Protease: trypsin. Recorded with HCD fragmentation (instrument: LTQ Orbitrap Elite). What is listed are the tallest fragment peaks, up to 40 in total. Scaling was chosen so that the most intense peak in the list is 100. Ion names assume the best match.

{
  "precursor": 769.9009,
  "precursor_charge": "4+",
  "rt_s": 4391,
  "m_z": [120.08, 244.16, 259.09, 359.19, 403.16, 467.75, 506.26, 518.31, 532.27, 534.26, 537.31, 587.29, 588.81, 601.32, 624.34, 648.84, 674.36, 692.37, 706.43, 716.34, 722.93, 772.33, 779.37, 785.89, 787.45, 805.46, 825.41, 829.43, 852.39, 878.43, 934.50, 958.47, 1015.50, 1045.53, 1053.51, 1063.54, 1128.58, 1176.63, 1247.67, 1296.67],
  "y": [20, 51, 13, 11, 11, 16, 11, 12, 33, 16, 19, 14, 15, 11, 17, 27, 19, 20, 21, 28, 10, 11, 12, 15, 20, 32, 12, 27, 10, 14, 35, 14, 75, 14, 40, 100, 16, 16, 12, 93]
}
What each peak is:
imm F	120.08
y2	244.16
int(EE)	259.09
y3	359.19
b9(2+)	467.75
b5	518.31
b10(2+)	532.27
b11(2+)	588.81
y5	601.32
b12(2+)	624.34
y12(2+)	648.84
b7-H2O	674.36
b7	692.37
y6	716.34
b8-H2O	787.45
b8	805.46
b16-H2O(2+)	825.41
y7	829.43
b9	934.50
y8	958.47
y9	1015.50
b10-H2O	1045.53
b10	1063.54
y10	1128.58
b11	1176.63
b12	1247.67
y12	1296.67
Match: HPLAVSSLEELAN[+0.9840]GTFLPAIGEIDELDPK
Estimated probability: 55%
Not ruled out: HPLAVSSLEELANGTFLPAIGEIDELDPK picked at isotope +1 - 35%
Neutral mass: 3075.574 Da